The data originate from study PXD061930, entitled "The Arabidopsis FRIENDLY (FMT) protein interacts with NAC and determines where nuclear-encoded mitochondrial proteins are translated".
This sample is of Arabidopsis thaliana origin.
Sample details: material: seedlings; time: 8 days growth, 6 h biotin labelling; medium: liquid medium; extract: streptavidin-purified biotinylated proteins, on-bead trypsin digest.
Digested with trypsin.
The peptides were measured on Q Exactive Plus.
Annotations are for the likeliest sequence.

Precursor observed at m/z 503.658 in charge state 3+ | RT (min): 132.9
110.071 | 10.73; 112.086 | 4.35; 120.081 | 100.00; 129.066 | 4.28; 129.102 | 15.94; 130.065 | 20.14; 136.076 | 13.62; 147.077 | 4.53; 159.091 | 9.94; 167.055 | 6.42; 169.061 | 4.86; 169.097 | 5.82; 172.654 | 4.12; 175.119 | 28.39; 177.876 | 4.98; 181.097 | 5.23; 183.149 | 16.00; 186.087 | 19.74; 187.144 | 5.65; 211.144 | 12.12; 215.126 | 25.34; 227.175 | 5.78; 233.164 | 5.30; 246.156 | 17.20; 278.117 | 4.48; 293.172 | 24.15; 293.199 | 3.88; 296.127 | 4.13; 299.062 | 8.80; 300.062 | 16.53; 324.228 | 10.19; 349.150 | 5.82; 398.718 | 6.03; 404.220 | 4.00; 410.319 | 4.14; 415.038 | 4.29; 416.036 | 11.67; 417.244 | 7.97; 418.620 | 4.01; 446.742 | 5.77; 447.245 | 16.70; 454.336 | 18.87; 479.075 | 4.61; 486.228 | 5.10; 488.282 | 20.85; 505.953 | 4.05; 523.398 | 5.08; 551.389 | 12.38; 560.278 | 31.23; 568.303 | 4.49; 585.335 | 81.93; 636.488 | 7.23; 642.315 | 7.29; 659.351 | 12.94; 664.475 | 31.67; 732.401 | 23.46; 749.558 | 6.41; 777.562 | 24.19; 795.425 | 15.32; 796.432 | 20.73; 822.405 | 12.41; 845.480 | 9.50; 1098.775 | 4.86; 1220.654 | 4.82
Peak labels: 175.119 y1 | 417.244 y3 | 488.282 y4 | 585.335 y5 | 293.172 y5++ | 732.401 y6 | 845.480 y7 | 454.336 b4 | 551.389 b5 | 664.475 b6 | 777.562 b7 | 568.303 y5-NH3 | 211.144 b2-NH3 | 324.228 b3-NH3 | 523.398 a5 | 169.097 internal PA | 227.175 internal IL | 112.086 immonium R-NH3 | 120.081 immonium F
Proposed sequence: KVILPIIFPALER
Probability correct: 0.99
Modifications: none
Measured neutral mass: 1507.952 Da